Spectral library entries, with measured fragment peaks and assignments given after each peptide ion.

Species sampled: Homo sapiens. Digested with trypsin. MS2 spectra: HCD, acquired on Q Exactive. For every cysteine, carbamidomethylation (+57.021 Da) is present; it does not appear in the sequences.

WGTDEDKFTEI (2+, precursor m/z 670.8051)
101.07/11% 102.06/13% [Imm-E] 118.09/6% 120.08/36% [Imm-F] 129.10/12%
130.07/21% 132.08/14% 132.10/29% [y1] 136.08/47% 143.12/10%
159.09/100% [Imm-W] 166.09/9% 170.06/12% 171.11/9% 175.12/11%
179.05/11% 185.16/8% 187.14/10% 197.13/9% 201.12/10%
205.12/45% 215.14/9% 227.08/12% 228.13/12% 229.15/11%
231.10/19% 243.13/38% [y2-H2O] 244.11/21% [b2] 244.13/6% 251.10/10%
253.13/11% 254.15/13% 279.10/13% 315.17/13% 328.13/10%
345.15/23% [b3] 350.13/11% 407.16/40% 440.29/10% 478.23/15%
506.23/11% 538.76/9% 653.29/12% 662.30/11% [precursor-NH3++] 664.33/12%
779.35/14% 856.39/9% 860.34/27% 880.40/24% 993.48/11%
996.44/11% [y8] 1023.40/39% 1045.42/10% 1053.46/9% 1080.46/11% [b9]
1094.54/8% 1097.49/13% [y9] 1108.49/12% 1136.49/39% 1151.55/15%
1154.53/22% [y10] 1221.53/17% 1222.53/27% 1223.51/10%
Assignment confidence: 0.99

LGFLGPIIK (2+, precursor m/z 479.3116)
101.07/2% 102.06/3% 104.05/3% 118.09/3% 120.08/100% [Imm-F]
129.10/3% [y1-H2O] 130.09/3% [y1-NH3] 132.10/2% 136.08/4% 143.12/18% [a2]
147.11/14% [y1] 155.08/3% [GP internal] 159.09/5% 160.04/16% 166.09/3%
171.04/4% 171.11/35% [b2] 173.13/4% 177.10/3% 181.27/3%
183.15/3% [PI-CO internal] 187.14/3% 189.12/2% 199.18/10% [II-CO internal] 200.14/2%
201.09/2% 201.12/7% 211.14/2% [PI internal] 227.18/3% [II internal] 228.13/3%
229.12/10% 233.17/22% [FL-CO internal] 251.05/14% 260.20/4% [y2] 261.16/8% [FL internal]
268.16/9% [LGP internal] 273.16/5% 300.16/3% 318.18/27% [b3] 353.25/5%
368.52/2% 375.20/3% [GFLG internal] 381.25/10% [LGPI internal] 385.18/3% 394.26/7% [y7++]
401.18/9% 403.27/9% 443.13/3% 470.34/14% [y4] 494.33/2%
527.36/93% [y5] 529.35/5% 549.32/5% 561.33/3% 579.28/3%
585.33/3% [b6] 605.86/4% 632.32/3% 640.34/4% 640.44/69% [y6]
663.38/8% 685.43/4% 787.51/38% [y7] 844.53/85% [y8]
Assignment confidence: 0.99

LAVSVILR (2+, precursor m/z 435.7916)
110.07/5% 112.09/3% [Imm-R-NH3] 120.08/16% 129.10/9% 130.07/3%
130.09/3% 136.08/10% 139.10/3% 141.10/4% 143.12/8% [AV-CO internal]
147.11/5% 155.07/1% 155.12/1% 157.11/3% [y1-H2O] 157.13/68% [a2]
158.09/3% [y1-NH3] 159.11/8% [VS-CO internal] 163.13/3% 171.11/3% [AV internal] 173.13/2%
175.12/24% [y1] 185.09/1% 185.13/77% [b2] 185.16/1% 187.11/13% [VS internal]
199.18/3% [IL-CO internal] 200.14/6% 208.95/7% 210.95/23% 212.95/7%
213.09/5% 227.18/1% [IL internal] 235.12/7% 239.17/5% 249.15/3%
252.15/1% 258.14/3% [AVS internal] 260.15/9% 268.17/4% [VSV-H2O internal] 271.17/5% [y2-NH3]
277.14/7% 278.16/4% 284.20/3% [b3] 286.18/2% [VSV internal] 288.20/6% [y2]
294.17/4% 322.92/5% 324.91/3% 343.73/1% [y6++] 353.22/5% [b4-H2O]
384.26/3% [y3-NH3] 391.22/4% 401.29/18% [y3] 417.24/4% 426.69/1%
444.27/5% 445.12/5% 500.36/26% [y4] 531.30/1% 587.39/100% [y5]
644.39/3% 686.46/88% [y6] 757.49/34% [y7] 768.43/2%
Assignment confidence: 0.99